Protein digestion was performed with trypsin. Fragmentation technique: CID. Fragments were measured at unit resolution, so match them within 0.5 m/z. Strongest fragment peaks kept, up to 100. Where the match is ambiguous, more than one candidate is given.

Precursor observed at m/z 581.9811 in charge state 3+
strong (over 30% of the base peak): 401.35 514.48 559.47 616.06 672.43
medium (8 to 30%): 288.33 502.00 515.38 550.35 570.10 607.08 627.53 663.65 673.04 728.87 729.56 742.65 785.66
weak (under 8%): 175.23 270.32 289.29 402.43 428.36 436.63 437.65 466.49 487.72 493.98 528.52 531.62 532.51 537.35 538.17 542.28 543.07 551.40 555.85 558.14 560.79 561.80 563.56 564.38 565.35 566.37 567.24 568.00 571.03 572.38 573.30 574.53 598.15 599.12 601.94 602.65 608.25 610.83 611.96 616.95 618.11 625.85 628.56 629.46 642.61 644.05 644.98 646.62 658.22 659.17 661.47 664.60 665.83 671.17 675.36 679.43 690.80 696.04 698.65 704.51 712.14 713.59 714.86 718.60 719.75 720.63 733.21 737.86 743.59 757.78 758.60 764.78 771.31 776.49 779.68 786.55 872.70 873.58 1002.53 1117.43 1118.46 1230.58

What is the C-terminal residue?
R, that is, arginine.

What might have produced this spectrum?
LRFPDEDEDILLLR
Estimated confidence: confident, 99%

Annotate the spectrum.
y1 (175.23), y2 (288.33), y3 (401.35), y3 13C (402.43), b8^2+ (502.00), y4 (514.48), y4 13C (515.38), b9-H2O^2+ (550.35), b9^2+ (559.47), b10-H2O^2+ or y10-H2O^2+ (607.08), y10^2+ or b10^2+ (616.06), y5 (627.53), y5 13C (628.56), b11-H2O^2+ (663.65), b11^2+ (672.43), b12^2+ or y12-H2O^2+ (728.87), y6 (742.65), y6 13C (743.59), b6 (758.60), b13^2+ (785.66), b7 (873.58), b8 (1002.53)

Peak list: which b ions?
b6, b7, b8, b9, b11 and b13.

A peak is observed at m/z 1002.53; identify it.
Peak m/z 1002.53 -> b8: the first 8 residues (LRFPDEDE), charge 1+.